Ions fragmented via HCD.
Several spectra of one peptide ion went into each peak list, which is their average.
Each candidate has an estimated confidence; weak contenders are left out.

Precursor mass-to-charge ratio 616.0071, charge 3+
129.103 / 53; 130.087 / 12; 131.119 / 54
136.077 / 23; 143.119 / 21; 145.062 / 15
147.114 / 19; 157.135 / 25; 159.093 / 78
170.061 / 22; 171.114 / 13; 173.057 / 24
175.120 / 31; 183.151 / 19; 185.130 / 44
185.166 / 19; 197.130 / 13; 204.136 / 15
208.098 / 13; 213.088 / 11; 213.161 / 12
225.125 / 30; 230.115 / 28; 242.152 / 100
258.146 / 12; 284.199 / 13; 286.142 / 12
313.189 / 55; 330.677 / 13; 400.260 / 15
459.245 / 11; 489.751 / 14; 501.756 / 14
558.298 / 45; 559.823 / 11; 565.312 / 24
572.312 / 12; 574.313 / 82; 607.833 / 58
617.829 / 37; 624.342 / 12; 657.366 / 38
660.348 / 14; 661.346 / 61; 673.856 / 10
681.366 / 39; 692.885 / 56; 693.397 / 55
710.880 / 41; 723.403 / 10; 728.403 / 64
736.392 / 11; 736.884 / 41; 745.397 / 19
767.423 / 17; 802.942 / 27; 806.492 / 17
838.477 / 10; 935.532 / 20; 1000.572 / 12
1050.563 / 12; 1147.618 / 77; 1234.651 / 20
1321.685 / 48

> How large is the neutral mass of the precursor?
M = (m/z − 1.00728) × 3 = 1844.999 Da.

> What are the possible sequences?
LQALVSSPDEIKNLYR
Conf.: 0.99

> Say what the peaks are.
136.077 → immonium Y
157.135 → internal-AL-CO
175.120 → y1
185.130 → internal-AL
185.166 → internal-LV-CO
213.088 → internal-PD
213.161 → internal-LV
225.125 → b2-NH3
242.152 → b2
284.199 → internal-ALV
313.189 → b3
565.312 → y4
574.313 → y9(2+)
617.829 → y10(2+)
661.346 → y11(2+)
710.880 → y12(2+)
767.423 → y13(2+)
802.942 → y14(2+)
806.492 → y6
935.532 → y7
1050.563 → y8
1147.618 → y9
1234.651 → y10
1321.685 → y11